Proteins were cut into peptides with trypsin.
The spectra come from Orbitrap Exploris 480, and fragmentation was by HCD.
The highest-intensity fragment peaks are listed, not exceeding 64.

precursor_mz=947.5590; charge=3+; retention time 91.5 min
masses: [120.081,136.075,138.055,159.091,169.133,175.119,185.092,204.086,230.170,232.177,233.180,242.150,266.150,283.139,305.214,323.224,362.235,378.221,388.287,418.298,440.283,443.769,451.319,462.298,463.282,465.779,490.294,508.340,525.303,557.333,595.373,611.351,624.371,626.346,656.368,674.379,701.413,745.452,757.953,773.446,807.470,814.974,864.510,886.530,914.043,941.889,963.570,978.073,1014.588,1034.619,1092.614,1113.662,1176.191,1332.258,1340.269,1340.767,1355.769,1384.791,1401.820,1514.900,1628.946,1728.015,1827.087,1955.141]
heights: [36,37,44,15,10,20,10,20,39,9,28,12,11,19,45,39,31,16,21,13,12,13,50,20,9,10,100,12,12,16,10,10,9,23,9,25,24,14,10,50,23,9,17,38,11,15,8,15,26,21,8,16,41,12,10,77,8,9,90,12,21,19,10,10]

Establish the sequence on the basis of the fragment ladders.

The precursor is at m/z 947.5590, its charge is 3+, and its neutral mass is 2839.655 Da.

y series, reading in from the C-terminus, initial value water plus a proton (19.018):
y1 451.319: +432.301 = K(+304.21)
y2 611.351: +160.032 = C(+57.02)
y4 807.470: +196.119 = a gap that could be P + V
y5 963.570: +156.100 = R
y6 1092.614: +129.044 = E
y 1401.820: +309.206 = a stretch of undetermined residues
y 1514.900: +113.080 = L/I
y 1628.946: +114.046 = N
y 1728.015: +99.069 = V
y 1827.087: +99.072 = V
y 1955.141: +128.054 = Q
Whole peptide (MH+) minus the last y ion: 885.52 = a stretch of undetermined residues

b ions read from the N-terminal end; the starting point is a proton (1.007):
b1 362.235: +361.228 = G with the terminal +304.21
b2 490.294: +128.059 = Q
b4 674.379: +184.085 = a gap that could be P + S
b5 773.446: +99.067 = V
b6 886.530: +113.084 = L/I
b7 1014.588: +128.058 = Q
b8 1113.662: +99.074 = V

Reading, N- to C-terminus: [TMTpro]-GQ{184.085}VLQVVNL{309.206}ER{196.119}C[Carbamidomethyl]K[TMTpro] (unresolved stretches are given as masses). Mass does not tell L from I, so L stands for either.

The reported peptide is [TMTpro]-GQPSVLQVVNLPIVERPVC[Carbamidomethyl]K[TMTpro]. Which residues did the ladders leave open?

PS weighs 184.085, for the gap of 184.085.
PIV weighs 309.205, for the gap of 309.206.
PV weighs 196.121, for the gap of 196.119.
Total: 2839.660 Da calculated, 2839.655 Da from the precursor.

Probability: 99%
Fragment matches: 490.294 = b2; 1401.820 = y9; 451.319 = y1; 773.446 = b5; 305.214 = intact tag; 1176.191 = y18²⁺; 886.530 = b6; 362.235 = b1; 1014.588 = b7; 674.379 = b4; 701.413 = y9²⁺; 807.470 = y4; 1034.619 = y15²⁺; 1628.946 = y11; 462.298 = a2; 1728.015 = y12; 864.510 = y12²⁺; 1113.662 = b8; 978.073 = y14²⁺; 941.889 = p-NH3³⁺; 745.452 = a5; 1514.900 = y10; 242.150 = internal LQ; 525.303 = internal PSVLQ; 440.283 = internal VLQV; 914.043 = y13²⁺; 1827.087 = y13; 1955.141 = y14; 611.351 = y2; 185.092 = internal PS; 757.953 = y10²⁺; 1384.791 = y9-NH3; 624.371 = internal PSVLQV; 656.368 = b4-H2O; 814.974 = y11²⁺; 963.570 = y5; 1092.614 = y6